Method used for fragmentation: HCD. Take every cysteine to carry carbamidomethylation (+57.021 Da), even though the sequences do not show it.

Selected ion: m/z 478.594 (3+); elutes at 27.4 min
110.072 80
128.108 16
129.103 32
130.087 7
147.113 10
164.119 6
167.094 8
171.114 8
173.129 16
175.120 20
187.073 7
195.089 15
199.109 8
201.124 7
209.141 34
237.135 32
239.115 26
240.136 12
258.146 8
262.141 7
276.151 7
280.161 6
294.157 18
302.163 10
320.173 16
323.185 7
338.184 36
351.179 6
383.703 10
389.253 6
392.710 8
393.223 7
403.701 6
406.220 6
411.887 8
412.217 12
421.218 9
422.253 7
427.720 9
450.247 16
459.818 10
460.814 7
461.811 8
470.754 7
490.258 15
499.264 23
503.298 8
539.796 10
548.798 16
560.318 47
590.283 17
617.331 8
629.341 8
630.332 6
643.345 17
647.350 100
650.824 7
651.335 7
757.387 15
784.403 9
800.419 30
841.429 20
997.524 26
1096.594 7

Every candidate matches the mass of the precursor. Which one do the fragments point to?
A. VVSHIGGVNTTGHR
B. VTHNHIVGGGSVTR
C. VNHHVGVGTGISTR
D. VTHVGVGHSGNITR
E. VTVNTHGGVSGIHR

Option D. b and y ions with a match: 6 for A, 7 for B, 5 for C, 18 for D and 5 for E.

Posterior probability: 99%
Ion assignments:
| m/z | ion |
|---|---|
| 110.072 | imm H |
| 167.094 | internal GH-CO |
| 173.129 | a2 |
| 175.120 | y1 |
| 195.089 | internal GH |
| 201.124 | b2 |
| 209.141 | internal HV-CO |
| 237.135 | internal HV |
| 239.115 | internal TH |
| 294.157 | internal HVG |
| 320.173 | b3-H2O |
| 338.184 | b3 |
| 351.179 | internal GVGH |
| 383.703 | y7-H2O++ |
| 389.253 | y3 |
| 392.710 | y7++ |
| 411.887 | y12+++ |
| 412.217 | y8-H2O++ |
| 421.218 | y8++ |
| 470.754 | y9++ |
| 490.258 | y10-H2O++ |
| 499.264 | y10++ |
| 503.298 | y4 |
| 539.796 | y11-H2O++ |
| 548.798 | y11++ |
| 560.318 | y5 |
| 617.331 | y12++ |
| 629.341 | y6-H2O |
| 630.332 | b13++ |
| 647.350 | y6 |
| 784.403 | y7 |
| 841.429 | y8 |
| 997.524 | y10 |
| 1096.594 | y11 |